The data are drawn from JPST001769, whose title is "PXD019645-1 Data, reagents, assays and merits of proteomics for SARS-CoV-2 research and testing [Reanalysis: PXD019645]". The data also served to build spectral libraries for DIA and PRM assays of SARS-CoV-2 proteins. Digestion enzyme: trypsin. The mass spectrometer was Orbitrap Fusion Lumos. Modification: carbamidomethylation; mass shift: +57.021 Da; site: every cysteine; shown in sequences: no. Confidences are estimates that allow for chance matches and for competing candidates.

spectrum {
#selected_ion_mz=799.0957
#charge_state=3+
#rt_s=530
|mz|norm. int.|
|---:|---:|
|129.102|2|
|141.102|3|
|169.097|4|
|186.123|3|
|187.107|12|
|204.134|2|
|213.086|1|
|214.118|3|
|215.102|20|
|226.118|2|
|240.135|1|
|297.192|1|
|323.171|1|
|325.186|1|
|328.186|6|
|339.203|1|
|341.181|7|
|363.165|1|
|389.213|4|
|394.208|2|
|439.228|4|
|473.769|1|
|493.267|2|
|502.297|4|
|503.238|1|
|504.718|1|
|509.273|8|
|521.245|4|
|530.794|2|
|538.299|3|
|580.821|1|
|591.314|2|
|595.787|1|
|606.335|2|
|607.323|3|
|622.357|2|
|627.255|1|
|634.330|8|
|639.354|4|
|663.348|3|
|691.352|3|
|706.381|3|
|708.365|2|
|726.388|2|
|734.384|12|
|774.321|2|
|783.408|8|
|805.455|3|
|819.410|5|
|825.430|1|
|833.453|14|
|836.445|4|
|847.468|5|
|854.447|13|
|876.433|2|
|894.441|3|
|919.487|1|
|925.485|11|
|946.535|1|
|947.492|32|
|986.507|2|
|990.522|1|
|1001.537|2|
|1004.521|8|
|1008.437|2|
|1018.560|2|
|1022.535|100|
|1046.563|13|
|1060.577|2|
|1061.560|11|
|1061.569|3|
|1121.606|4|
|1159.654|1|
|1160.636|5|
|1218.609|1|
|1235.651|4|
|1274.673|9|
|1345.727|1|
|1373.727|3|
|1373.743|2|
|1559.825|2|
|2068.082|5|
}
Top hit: DVLPDKPAPGAVNVPAAGSHLGQGK (almost certain, 99%)
Molecular formula: C105H171N31O33; Calculated monoisotopic mass: 2394.2656 Da; Mass error: -0.1 ppm; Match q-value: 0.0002; Neutral mass: 2394.265 Da; Order not fixed by the main ion series: D1-V2, P4-A8, P9-G10, G22-Q23, G24-K25
Peak identities: 129.102 (y1-H2O), 141.102 (internal PA-CO), 169.097 (internal PA), 186.123 (y2-H2O), 187.107 (a2), 204.134 (y2), 213.086 (internal PD), 214.118 (internal VN), 215.102 (b2), 226.118 (internal APG), 240.135 (internal PAA), 297.192 (internal KPA), 323.171 (internal PAPG), 325.186 (internal PGAV), 328.186 (b3), 339.203 (internal VPAA), 341.181 (internal PDK), 389.213 (y4), 394.208 (internal PAPGA), 439.228 (internal PGAVN), 502.297 (y5), 509.273 (internal PDKPA), 521.245 (internal PAAGSH), 538.299 (internal PGAVNV), 580.821 (b12++), 639.354 (y6), 726.388 (y7), 783.408 (y8), 836.445 (b8), 854.447 (y9), 925.485 (y10), 947.492 (b20++), 990.522 (b10), 1004.521 (y11-H2O), 1022.535 (y11), 1061.560 (b11), 1121.606 (y12), 1160.636 (b12), 1235.651 (y13), 1274.673 (b13), 1373.743 (b14), 1559.825 (y17), 2068.082 (y22)